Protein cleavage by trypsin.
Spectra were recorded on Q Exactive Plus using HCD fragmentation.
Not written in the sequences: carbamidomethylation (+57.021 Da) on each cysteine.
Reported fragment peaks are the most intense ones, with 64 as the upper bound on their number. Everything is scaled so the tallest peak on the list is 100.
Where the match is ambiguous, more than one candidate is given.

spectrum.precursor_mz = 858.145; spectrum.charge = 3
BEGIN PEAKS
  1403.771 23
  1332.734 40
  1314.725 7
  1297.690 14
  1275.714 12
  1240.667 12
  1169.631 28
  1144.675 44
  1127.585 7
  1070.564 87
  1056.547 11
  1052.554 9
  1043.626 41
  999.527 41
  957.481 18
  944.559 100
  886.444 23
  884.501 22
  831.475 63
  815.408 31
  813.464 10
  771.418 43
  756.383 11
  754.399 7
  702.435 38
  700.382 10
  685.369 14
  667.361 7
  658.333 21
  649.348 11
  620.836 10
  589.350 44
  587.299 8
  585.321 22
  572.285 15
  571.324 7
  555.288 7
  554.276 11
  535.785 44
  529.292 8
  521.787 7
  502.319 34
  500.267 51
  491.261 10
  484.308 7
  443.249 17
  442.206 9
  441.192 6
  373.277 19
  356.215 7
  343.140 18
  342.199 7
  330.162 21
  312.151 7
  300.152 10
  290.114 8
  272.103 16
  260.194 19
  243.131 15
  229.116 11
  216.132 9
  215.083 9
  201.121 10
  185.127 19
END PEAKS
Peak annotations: 260.19 [y2 +IK], 373.28 [y3 +L], 502.32 [y4 +E], 589.35 [y5 +S], 702.44 [y6 +L], 831.48 [y7 +E], 944.56 [y8 +L], 1043.63 [y9 +V], 1144.68 [y10 +T], 1275.71 [y11 +M], 1332.73 [y12 +G], 1403.77 [y13 +A], 185.13 [b2 +AL], 529.29 [b5 +SKE], 658.33 [b6 +E], 771.42 [b7 +I], 884.50 [b8 +L], 999.53 [b9 +D], 500.27 [b9++], 1070.56 [b10 +A], 535.79 [b10++], 1169.63 [b11 +V], 585.32 [b11++], 1240.67 [b12 +A], 620.84 [b12++], 1297.69 [b13 +G], 649.35 [b13++], 484.31 [y4-H2O], 813.46 [y7-H2O], 1314.73 [y12-H2O], 754.40 [b7-NH3], 491.26 [b9-H2O++], 1052.55 [b10-H2O], 756.38 [b15-H2O++], 201.12 [internal LS], 216.13 [internal SK], 229.12 [internal LD], 243.13 [internal EI], 272.10 [internal GMT-H2O], 290.11 [internal GMT], 300.15 [internal LDA], 312.15 [internal ELS-H2O], 330.16 [internal ELS], 342.20 [internal ILD], 356.22 [internal EIL], 443.25 [internal TVLE]
Interpretation: ALSKEEILDAVAGMTVLELSELIK
Certainty: 0.99
Could also be: none
Mods: none
Calculated mass: 2571.4081 Da
Order not fixed by the main ion series: A1-L2, S3-E5, I23-K24